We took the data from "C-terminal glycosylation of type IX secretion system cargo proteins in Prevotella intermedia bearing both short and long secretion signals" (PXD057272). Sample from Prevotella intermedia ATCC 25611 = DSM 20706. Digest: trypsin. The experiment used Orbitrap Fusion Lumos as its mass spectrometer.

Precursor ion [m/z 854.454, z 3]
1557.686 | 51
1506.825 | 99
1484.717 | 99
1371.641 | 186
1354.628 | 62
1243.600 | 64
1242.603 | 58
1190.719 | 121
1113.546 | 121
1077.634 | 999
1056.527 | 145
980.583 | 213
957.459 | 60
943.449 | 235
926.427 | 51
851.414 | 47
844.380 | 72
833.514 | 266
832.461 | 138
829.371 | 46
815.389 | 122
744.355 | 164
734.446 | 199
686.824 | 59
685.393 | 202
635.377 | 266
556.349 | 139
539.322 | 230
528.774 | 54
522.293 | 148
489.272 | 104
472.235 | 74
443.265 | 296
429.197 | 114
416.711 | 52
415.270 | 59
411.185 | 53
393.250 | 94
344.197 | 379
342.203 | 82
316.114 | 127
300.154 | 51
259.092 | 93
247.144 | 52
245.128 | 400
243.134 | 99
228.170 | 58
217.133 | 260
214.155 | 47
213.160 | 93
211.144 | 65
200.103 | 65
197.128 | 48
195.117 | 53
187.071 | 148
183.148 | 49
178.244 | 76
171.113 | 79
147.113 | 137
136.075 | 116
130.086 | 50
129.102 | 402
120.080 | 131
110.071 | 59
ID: VKEDGSQAQLGEELPFVVIEFVK
Certainty: confident, 99%
Modifications: none
Elemental formula: C117H185N27O37
Monoisotopic mass: 2560.3425 Da
Intensity explained: 86%
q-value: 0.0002
Neutral mass: 2560.340 Da
Order taken from the database: V1-K2, E3-D4, G5-Q7, F21-V22
Assignments:
- 147.113: y_1
- 393.250: y_3
- 197.128: y_3(2+)
- 522.293: y_4
- 635.377: y_5
- 734.446: y_6
- 833.514: y_7
- 980.583: y_8
- 1077.634: y_9
- 539.322: y_9(2+)
- 1190.719: y_10
- 228.170: b_2
- 472.235: b_4
- 744.355: b_7
- 815.389: b_8
- 943.449: b_9
- 1056.527: b_10
- 528.774: b_10(2+)
- 1113.546: b_11
- 1242.603: b_12
- 1371.641: b_13
- 1484.717: b_14
- 129.102: y_1-18
- 130.086: y_1-17
- 211.144: b_2-17
- 926.427: b_9-17
- 171.113: internal LG
- 187.071: internal GE
- 200.103: internal QA
- 213.160: internal VI
- 217.133: internal PF-28
- 243.134: internal EL
- 245.128: internal PF
- 247.144: internal FV
- 259.092: internal EE
- 300.154: internal LGE
- 316.114: internal GEE
- 342.203: internal VIE
- 344.197: internal PFV
- 429.197: internal LGEE
- 443.265: internal PFVV
- 489.272: internal VIEF
- 556.349: internal PFVVI
- 685.393: internal PFVVIE
- 120.080: F immonium
- 1243.600: b_12+i